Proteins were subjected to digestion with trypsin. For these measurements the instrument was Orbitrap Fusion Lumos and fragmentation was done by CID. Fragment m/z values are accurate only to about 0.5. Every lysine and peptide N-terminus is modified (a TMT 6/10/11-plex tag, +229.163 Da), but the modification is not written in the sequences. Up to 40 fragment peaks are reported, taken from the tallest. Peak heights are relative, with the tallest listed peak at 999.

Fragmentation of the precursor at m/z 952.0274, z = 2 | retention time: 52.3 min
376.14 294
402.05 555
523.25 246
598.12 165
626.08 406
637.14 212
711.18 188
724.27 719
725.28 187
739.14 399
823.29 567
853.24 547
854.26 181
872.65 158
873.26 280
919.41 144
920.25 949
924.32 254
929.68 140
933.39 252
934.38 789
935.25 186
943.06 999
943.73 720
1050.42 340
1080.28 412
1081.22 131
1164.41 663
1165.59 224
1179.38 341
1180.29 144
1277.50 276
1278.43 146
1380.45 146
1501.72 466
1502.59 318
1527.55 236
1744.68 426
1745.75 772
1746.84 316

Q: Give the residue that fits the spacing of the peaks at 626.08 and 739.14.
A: The two peaks differ by 113.06; this matches leucine or isoleucine (L/I), residue mass 113.08.

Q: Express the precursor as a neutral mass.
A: Evaluating 2 × (m/z − 1.00728) gives 1902.040 Da.

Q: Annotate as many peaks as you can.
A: 376.14: y1 +K; 523.25: y2 +F; 637.14: y3 +N; 724.27: y4 +S; 823.29: y5 +V; 1050.42: y7 +VQ; 1164.41: y8 +N; 1277.50: y9 +L; 1501.72: y11 +SH; 402.05: b2 +GD; 626.08: b4 +SH; 739.14: b5 +L; 853.24: b6 +N; 1080.28: b8 +VQ; 1179.38: b9 +V; 1380.45: b11 +SN; 1527.55: b12 +F; 933.39: y6-H2O; 598.12: a4; 711.18: a5; 924.32: a7; 934.38: b7-H2O or y6-NH3; 943.06: parent-H2O++; 943.73: parent-NH3++; 725.28: y4 iso1; 854.26: b6 iso1; 1081.22: b8 iso1; 1165.59: y8 iso1; 1180.29: b9 iso1; 1278.43: y9 iso1; 1502.59: y11 iso1

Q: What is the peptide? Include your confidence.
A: GDSHLNVQVSNFK
Assignment confidence: high

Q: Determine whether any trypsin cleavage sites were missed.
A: No site was missed.

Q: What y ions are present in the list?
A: y1, y2, y3, y4, y5, y7, y8, y9 and y11.

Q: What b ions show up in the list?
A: b2, b4, b5, b6, b8, b9, b11 and b12.